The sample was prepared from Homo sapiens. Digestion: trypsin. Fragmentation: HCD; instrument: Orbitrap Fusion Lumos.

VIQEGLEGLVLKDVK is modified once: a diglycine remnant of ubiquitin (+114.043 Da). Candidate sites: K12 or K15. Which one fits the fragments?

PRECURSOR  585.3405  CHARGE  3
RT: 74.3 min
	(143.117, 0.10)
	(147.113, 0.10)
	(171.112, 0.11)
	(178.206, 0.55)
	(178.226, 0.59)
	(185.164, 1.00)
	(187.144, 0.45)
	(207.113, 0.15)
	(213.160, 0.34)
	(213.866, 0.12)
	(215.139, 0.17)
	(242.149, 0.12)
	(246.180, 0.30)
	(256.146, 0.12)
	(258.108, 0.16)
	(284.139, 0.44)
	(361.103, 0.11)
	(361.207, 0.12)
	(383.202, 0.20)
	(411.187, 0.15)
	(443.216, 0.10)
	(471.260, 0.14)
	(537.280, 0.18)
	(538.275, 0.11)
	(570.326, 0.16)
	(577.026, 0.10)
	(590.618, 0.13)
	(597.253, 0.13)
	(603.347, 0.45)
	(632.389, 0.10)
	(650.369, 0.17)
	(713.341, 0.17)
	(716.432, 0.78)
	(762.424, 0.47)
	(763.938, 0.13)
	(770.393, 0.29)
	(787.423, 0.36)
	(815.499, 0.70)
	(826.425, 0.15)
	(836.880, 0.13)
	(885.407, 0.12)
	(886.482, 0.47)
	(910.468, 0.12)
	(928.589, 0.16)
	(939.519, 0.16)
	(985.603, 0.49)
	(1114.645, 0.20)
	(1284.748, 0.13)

The modification resides on K12; written in full, VIQEGLEGLVLK[GG]DVK. The assignment to K12 agrees with y1+ at 147.113, y2+ at 246.180 and y3+ at 361.207, while the assignment to K15 does not.

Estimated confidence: 0.99
Matched peaks: {"y1+": 147.11, "y2+": 246.18, "y3+": 361.21, "y4+": 603.35, "y5+": 716.43, "y6+": 815.50, "y7+": 928.59, "y8+": 985.60, "y9+": 1114.65, "y11+": 1284.75, "b2+": 213.16, "b8+": 826.43, "b9+": 939.52, "y13-H2O++": 762.42, "a2+": 185.16, "int GL-CO": 143.12, "int GL": 171.11, "int IQ": 242.15, "int QE": 258.11, "int LK[GG]D": 471.26, "int VLK[GG]D": 570.33}